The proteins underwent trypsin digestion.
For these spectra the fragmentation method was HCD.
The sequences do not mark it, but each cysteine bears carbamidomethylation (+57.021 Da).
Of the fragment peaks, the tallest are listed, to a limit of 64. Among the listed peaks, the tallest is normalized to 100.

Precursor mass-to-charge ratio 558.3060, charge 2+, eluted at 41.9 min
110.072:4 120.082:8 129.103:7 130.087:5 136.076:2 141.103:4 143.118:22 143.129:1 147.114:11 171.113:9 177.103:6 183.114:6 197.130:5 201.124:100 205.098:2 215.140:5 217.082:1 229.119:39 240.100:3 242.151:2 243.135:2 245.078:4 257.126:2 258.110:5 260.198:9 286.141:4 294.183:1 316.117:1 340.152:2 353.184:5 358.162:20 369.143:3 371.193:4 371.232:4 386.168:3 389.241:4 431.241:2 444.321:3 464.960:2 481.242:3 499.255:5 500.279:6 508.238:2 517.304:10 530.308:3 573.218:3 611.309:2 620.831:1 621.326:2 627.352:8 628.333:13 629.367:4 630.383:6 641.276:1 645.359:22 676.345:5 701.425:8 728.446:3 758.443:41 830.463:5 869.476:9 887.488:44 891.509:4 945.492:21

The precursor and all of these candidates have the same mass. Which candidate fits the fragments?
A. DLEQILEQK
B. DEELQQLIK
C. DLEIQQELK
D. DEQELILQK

DLEIQQELK, listed as C. Per candidate, the matched b and y ions number 7 for A, 3 for B, 9 for C and 2 for D.

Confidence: 99%
Assigned peaks:
y(1) 147.114
y(2) 260.198
y(3) 389.241
y(4) 517.304
y(5) 645.359
y(6) 758.443
y(7) 887.488
b(2) 229.119
b(3) 358.162
y(1)-H2O 129.103
y(1)-NH3 130.087
y(3)-H2O 371.232
y(5)-H2O 627.352
y(5)-NH3 628.333
y(7)-H2O 869.476
b(3)-H2O 340.152
a(2) 201.124
internal LE-CO 215.140
internal QE-H2O 240.100
internal IQ 242.151
internal LE 243.135
internal QQ 257.126
internal QE 258.110
internal EIQ-H2O 353.184
internal EIQ 371.193
internal QQE 386.168
internal EIQQ 499.255